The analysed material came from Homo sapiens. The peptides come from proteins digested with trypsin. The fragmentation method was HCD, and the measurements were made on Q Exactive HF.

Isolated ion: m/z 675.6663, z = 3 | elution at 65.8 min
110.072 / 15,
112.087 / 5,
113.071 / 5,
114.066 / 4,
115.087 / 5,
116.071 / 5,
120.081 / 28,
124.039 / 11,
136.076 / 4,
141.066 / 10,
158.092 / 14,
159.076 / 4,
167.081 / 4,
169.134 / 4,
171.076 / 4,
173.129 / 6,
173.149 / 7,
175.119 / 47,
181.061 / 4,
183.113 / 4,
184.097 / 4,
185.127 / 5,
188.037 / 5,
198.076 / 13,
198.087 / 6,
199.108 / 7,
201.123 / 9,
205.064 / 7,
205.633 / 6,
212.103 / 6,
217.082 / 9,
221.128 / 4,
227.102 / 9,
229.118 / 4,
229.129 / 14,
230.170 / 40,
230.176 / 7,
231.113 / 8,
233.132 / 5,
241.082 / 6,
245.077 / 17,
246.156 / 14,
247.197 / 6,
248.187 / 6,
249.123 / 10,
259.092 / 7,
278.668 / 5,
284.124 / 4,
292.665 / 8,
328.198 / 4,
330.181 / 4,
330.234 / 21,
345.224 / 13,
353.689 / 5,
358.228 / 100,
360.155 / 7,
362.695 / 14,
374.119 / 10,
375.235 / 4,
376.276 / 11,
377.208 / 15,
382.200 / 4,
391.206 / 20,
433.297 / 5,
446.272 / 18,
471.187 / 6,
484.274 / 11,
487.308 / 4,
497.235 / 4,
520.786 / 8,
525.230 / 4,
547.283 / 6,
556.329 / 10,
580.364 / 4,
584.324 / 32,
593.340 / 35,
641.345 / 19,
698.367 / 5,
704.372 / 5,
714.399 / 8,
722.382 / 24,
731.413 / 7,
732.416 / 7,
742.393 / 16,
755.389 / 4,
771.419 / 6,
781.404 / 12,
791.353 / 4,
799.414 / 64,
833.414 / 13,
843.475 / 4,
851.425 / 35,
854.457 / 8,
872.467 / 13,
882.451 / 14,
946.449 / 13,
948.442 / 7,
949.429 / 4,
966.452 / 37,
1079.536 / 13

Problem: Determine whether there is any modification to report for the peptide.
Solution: Yes. Reportable: a TMT 6/10/11-plex tag on the N-terminus and oxidation on M7.

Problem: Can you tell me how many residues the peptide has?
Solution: Its length is 16 residues.

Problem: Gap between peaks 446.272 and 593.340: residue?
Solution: A difference of 147.068 is observed; it matches phenylalanine (F), residue mass 147.068.

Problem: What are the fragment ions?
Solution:
- y1 +R, 175.119
- y2 +A, 246.156
- y3 +V, 345.224
- y4 +T, 446.272
- y5 +F, 593.340
- y6 +E, 722.382
- y7 +E, 851.425
- y8 +D, 966.452
- y9 +I, 1079.536
- b1 +[+229.1629]-Q, 358.228
- b3 +PE, 584.324
- b4 +G, 641.345
- b5 +T, 742.393
- b6 +G, 799.414
- b7 +M[+15.9949], 946.449
- y1-NH3, 158.092
- y2-NH3, 229.129
- y3-NH3, 328.198
- y6-H2O, 704.372
- y7-H2O, 833.414
- y8-H2O, 948.442
- y8-NH3, 949.429
- b6-H2O, 781.404
- b7-CH4SO, 882.451
- a1, 330.234
- a3, 556.329
- a5, 714.399
- a6, 771.419
- internal GT-H2O, 141.066
- internal GT, 159.076
- internal TV-CO, 173.129
- internal TV-H2O, 183.113
- internal PE-CO, 199.108
- internal TV, 201.123
- internal GM[+15.9949], 205.064
- internal DE-CO, 217.082
- internal FT-CO, 221.128
- internal PE, 227.102
- internal ID, 229.118
- internal FT-H2O, 231.113
- internal EE-H2O, 241.082
- internal DE, 245.077
- internal FT, 249.123
- internal EE, 259.092
- internal PEG, 284.124
- internal DEE, 374.119
- imm R-NH3, 112.087
- imm F, 120.081
- intact tag, 230.170

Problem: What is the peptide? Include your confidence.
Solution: [+229.1629]-QPEGTGM[+15.9949]IDEEFTVAR - confident

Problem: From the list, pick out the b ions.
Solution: b1, b3, b4, b5, b6 and b7.

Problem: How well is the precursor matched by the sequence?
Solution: The m/z calculates to 675.6647, so the error is +2.3 ppm.